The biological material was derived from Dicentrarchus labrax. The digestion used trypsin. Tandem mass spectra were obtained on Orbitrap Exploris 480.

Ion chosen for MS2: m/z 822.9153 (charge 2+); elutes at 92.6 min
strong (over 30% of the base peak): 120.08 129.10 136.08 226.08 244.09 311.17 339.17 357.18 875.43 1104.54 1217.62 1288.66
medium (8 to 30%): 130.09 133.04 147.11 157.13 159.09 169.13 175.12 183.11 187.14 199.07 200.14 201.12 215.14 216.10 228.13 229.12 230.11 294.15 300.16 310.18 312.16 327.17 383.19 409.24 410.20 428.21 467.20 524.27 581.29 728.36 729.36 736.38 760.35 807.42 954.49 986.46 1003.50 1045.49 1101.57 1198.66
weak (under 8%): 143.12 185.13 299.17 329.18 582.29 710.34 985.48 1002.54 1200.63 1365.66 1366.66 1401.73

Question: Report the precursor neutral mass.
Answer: Subtract 1.00728 from the m/z and multiply the result by 2: 1643.816 Da.

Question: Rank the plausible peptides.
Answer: ENIALTQFFGDVYK
Confidence: very high, 99%
Also possible: none close

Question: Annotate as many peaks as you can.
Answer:
147.11,y1+ +K
310.18,y2+ +Y
409.24,y3+ +V
524.27,y4+ +D
581.29,y5+ +G
728.36,y6+ +F
875.43,y7+ +F
1003.50,y8+ +Q
1104.54,y9+ +T
1217.62,y10+ +L
1288.66,y11+ +A
1401.73,y12+ +I
244.09,b2+ +EN
357.18,b3+ +I
428.21,b4+ +A
129.10,y1-H2O+
130.09,y1-NH3+
985.48,y8-H2O+
986.46,y8-NH3+
226.08,b2-H2O+
339.17,b3-H2O+
410.20,b4-H2O+
216.10,a2+
329.18,a3+
157.13,internal IA-CO
185.13,internal IA
187.14,internal LT-CO
200.14,internal NI-CO
215.14,internal LT
228.13,internal NI
230.11,internal TQ
299.17,internal NIA
467.20,internal FFGD
120.08,imm(F)
136.08,imm(Y)